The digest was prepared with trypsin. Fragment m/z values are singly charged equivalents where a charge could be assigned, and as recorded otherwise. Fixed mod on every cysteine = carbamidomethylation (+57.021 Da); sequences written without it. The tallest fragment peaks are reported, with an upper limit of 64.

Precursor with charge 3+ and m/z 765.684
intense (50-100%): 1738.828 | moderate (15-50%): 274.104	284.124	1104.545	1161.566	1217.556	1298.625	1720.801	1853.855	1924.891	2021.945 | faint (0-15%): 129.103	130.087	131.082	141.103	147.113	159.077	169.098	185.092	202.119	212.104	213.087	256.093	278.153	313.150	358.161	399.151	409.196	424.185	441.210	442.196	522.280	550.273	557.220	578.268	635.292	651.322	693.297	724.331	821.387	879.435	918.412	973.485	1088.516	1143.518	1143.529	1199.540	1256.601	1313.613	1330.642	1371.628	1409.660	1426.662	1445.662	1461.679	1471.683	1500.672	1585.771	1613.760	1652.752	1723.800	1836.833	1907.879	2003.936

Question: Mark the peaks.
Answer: y1+ +K = 147.113 | y2+ +M = 278.153 | y3+ +M = 409.196 | y4+ +L = 522.280 | y5+ +E = 651.322 | y7+ +ID = 879.435 | y9+ +PQ = 1104.545 | y10+ +G = 1161.566 | y11+ +H = 1298.625 | y14++ +NTQ = 821.387 | y15+ +P = 1738.828 | y16+ +D = 1853.855 | y17+ +A = 1924.891 | y18+ +P = 2021.945 | b2+ +TG = 159.077 | b3+ +D = 274.104 | b5+ +PA = 442.196 | b6+ +D = 557.220 | y1-H2O+ = 129.103 | y1-NH3+ = 130.087 | y12-NH3+ = 1409.660 | y16-NH3+ = 1836.833 | y17-NH3+ = 1907.879 | y18-H2O+ = 2003.936 | b3-H2O+ = 256.093 | b5-H2O+ = 424.185 | a2+ = 131.082 | int PA-CO = 141.103 | int PA = 169.098 | int DP-CO = 185.092 | int PN = 212.104 | int DP = 213.087 | int DPA = 284.124 | int PNT = 313.150 | int IDE = 358.161 | int DPAD = 399.151 | int PNTQ = 441.210 | int PNTQH = 578.268 | int PNTQHG = 635.292

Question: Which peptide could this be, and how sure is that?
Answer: TGDPADPNTQHGPQIDELMMK
Assignment confidence: very high

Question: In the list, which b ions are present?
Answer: b2, b3, b5 and b6.

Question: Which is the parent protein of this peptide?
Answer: Retinal dehydrogenase 1-like (LOC113500921, A0A7E5WB64, Trichoplusia ni), residues 318 to 338.

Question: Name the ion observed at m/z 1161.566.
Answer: You are looking at y10+ at m/z 1161.566, which corresponds to the last 10 residues (GPQIDELMMK), charge 1+.